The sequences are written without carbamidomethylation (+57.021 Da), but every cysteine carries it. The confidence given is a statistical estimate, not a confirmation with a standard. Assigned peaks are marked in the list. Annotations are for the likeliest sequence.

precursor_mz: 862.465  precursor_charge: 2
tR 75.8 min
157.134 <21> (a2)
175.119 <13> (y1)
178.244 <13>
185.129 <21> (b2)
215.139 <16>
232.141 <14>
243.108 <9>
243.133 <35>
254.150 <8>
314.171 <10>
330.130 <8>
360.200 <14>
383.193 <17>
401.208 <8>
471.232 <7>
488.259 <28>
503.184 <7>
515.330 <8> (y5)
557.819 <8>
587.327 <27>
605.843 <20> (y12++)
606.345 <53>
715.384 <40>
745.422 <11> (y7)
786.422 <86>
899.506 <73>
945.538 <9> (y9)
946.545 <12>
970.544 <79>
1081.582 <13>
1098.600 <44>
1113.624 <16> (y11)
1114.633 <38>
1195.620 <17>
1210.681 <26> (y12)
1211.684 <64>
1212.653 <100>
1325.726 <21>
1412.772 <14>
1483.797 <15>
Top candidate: ALVDDPPASITEGGIIR
Probability: 99%
Mods: none | Bonds covered: 7 of 16 | Observed mass: 1722.915 Da | Residues whose order the peaks leave open: A1-L2, V3-D5, P7-A8, S9-I10, T11-E12, G13-I16

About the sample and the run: Material from Moorella thermoacetica ATCC 39073 was analysed. Recorded for this sample: strain: ATCC 39073. Proteins were cut into peptides with trypsin. The instrument was Orbitrap Fusion Lumos, and the fragmentation method was HCD.